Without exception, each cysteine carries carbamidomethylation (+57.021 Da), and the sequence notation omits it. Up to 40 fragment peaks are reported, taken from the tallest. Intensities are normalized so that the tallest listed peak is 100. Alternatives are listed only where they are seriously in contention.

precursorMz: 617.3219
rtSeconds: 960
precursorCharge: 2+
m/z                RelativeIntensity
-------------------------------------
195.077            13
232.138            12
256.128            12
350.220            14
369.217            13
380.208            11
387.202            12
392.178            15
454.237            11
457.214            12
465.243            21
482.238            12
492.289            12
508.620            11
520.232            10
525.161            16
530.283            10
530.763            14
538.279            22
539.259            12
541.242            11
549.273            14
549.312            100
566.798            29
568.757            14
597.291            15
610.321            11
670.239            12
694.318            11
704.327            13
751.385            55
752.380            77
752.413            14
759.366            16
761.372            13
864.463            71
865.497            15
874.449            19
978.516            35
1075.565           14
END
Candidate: TGPNLW[+15.9949]GLFGR
Certainty: 90%
Next best: n/a
PTMs: oxidation on W6; Calculated mass: 1232.6302 Da; Precursor mass error: -0.8 ppm; Cleavages seen: 8 of 10; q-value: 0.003; Protein match: Cytochrome c, testis-specific (Cyct, P00015); Location: 29-39; Observed mass: 1232.629 Da
Explained peaks: 232.138 [y2], 256.128 [b3], 465.243 [b5-H2O], 492.289 [y4], 538.279 [y9++], 549.312 [y5], 566.798 [y10++], 751.385 [y6], 864.463 [y7], 978.516 [y8], 1075.565 [y9]

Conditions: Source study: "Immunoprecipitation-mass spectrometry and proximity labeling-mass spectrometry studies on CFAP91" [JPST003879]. Origin (species): Mus musculus. The study asks which proteins interact with or lie close to the radial spoke 3 protein CFAP91 in mouse testis and sperm. Testis lysates from wild-type mice and from Cfap91 knockout mice rescued with a CFAP91-BioID2-3xFLAG transgene were immunoprecipitated with anti-FLAG. Sperm from the same genotypes were biotin-labelled and streptavidin pull-downs were analysed by LC-MS/MS. Digestion enzyme: trypsin.